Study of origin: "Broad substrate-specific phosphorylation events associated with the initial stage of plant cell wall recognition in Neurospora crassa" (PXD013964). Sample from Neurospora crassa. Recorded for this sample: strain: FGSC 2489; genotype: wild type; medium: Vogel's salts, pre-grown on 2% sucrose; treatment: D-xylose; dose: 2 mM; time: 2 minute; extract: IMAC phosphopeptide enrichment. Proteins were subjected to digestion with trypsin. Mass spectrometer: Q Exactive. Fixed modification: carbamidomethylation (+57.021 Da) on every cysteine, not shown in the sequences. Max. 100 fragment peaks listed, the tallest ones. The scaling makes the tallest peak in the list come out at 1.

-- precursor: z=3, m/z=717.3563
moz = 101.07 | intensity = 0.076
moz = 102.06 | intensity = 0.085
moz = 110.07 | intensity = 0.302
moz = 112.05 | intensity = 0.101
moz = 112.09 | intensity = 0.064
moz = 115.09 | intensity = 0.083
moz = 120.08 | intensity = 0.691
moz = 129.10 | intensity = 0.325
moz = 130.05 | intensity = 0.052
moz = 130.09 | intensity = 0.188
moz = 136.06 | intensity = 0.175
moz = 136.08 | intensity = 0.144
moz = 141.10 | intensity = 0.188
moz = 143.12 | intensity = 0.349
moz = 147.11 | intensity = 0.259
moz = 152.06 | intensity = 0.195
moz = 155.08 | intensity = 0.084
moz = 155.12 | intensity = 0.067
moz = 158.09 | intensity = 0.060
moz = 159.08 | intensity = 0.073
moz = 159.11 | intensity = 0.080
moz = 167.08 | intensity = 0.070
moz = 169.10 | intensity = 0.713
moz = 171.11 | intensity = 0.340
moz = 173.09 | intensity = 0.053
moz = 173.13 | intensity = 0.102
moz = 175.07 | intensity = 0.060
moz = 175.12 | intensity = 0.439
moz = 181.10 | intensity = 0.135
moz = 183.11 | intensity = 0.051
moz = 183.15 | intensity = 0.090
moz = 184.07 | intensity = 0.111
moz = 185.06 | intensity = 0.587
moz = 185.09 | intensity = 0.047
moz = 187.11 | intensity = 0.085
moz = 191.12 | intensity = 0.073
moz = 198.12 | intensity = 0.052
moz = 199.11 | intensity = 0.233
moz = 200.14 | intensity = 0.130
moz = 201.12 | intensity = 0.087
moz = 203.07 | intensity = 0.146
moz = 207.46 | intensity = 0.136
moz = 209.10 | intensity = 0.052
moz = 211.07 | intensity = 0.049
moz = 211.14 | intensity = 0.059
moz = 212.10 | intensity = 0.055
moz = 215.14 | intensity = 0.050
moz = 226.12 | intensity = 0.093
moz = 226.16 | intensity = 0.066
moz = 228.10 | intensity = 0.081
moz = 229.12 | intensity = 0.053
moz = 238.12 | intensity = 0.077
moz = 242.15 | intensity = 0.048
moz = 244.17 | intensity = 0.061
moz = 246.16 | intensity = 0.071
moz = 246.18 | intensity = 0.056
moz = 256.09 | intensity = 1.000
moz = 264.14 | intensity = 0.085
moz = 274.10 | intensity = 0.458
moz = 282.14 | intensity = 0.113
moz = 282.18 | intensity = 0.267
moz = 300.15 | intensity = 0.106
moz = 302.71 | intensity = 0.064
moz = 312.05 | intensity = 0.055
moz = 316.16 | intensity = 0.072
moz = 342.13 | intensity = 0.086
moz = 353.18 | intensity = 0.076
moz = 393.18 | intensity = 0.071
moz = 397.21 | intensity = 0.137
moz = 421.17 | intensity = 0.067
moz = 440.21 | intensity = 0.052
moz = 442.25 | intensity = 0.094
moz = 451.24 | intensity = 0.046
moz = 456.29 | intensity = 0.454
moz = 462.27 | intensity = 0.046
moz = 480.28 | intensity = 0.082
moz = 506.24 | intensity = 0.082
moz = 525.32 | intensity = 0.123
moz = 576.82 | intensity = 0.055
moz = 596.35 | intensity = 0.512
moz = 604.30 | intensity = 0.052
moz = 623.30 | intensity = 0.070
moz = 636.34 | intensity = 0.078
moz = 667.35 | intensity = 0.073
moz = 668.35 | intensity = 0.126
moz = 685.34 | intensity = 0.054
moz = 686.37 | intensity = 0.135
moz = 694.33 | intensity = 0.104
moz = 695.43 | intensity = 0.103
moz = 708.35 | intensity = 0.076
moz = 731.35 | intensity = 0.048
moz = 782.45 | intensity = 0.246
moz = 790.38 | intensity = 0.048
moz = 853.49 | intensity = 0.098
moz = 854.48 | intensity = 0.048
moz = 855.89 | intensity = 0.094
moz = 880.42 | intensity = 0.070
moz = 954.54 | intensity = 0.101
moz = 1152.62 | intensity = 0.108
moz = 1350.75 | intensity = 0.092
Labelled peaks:
175.12,y1 +R
246.16,y2 +A
456.29,y4 +PL
623.30,y5 +S(+79.97)
694.33,y6 +A
397.21,y7^2 +V
880.42,y8 +S
203.07,b2 +DS
274.10,b3 +A
421.17,b4 +F
158.09,y1-NH3
525.32,y5-H3PO4
596.35,y6-H3PO4
695.43,y7-H3PO4
782.45,y8-H3PO4
853.49,y9-H3PO4
954.54,y10-H3PO4
1152.62,y12-H3PO4
576.82,y12-H3PO4^2
1350.75,y14-H3PO4
185.06,b2-H2O
256.09,b3-H2O
175.07,a2
393.18,a4
141.10,int PA-CO
143.12,int VA-CO
155.08,int TA-H2O
159.08,int SA
159.11,int SV-CO
169.10,int PA
171.11,int VA
173.09,int TA
181.10,int PT-H2O
183.15,int LP-CO
187.11,int SV
199.11,int PT
211.14,int LP
282.14,int TPT-H2O
282.18,int PAL
300.15,int TPT
112.09,imm. R-NH3
120.08,imm. F
Putative IDs: {"DSAFPALPTPTTASVAS(+79.97)PLAR": "99%"}
Modified residues: phosphorylation on S17
Elemental formula: C92H149N24O33P
Precursor mass error: +0.7 ppm
Explained intensity: 63%
Bond coverage: 10 of 20
Order taken from the database: D1-S2, P5-A13, P18-L19